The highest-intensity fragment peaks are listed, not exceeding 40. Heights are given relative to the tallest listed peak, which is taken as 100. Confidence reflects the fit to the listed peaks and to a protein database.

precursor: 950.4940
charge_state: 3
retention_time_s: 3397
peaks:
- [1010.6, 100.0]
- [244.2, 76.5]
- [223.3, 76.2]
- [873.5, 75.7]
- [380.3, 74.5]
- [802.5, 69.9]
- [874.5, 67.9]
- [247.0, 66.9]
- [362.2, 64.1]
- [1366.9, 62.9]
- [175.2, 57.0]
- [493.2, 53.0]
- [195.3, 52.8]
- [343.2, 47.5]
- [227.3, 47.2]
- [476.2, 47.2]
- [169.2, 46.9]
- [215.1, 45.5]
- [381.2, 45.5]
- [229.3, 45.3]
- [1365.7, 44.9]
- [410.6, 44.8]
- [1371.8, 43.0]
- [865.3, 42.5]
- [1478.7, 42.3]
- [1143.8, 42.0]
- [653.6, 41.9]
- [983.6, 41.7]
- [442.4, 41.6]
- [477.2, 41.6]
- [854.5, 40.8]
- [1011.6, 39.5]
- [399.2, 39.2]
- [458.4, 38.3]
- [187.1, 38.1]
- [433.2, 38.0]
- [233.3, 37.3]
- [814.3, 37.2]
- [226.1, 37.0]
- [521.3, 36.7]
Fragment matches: 175.2 = y_1 | 802.5 = y_7 | 873.5 = y_8 | 1010.6 = y_9 | 1365.7 = y_12 | 1478.7 = y_13 | 380.3 = b_3 | 493.2 = b_4 | 1371.8 = b_11 | 362.2 = b_3-18 | 215.1 = a_2 | 1011.6 = y_9 isotope
Candidates, best first: {"NQHLFVELDQFIQNLHAGENTIIR": "very likely, 90%"}
Monoisotopic mass: 2848.4620 Da | Matched intensity: 35% | Bonds covered: 8 of 23 | From protein: Hexamerin 110 (Hex110, A0A7M6UMR7) | Residues: 555-578 | Taxon: Apis mellifera | Precursor neutral mass: 2848.460 Da

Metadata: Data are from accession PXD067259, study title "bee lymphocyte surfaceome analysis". Material from Apis mellifera was analysed. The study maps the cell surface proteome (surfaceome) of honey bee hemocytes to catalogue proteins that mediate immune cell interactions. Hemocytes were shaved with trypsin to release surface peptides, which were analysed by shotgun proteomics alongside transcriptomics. Sample details: material: hemocytes; extract: cell-surface tryptic shaving peptides. The proteins had been digested by trypsin. Measured on Orbitrap Exploris 240 (HCD). The fragment scans are low resolution (about ±0.5 m/z).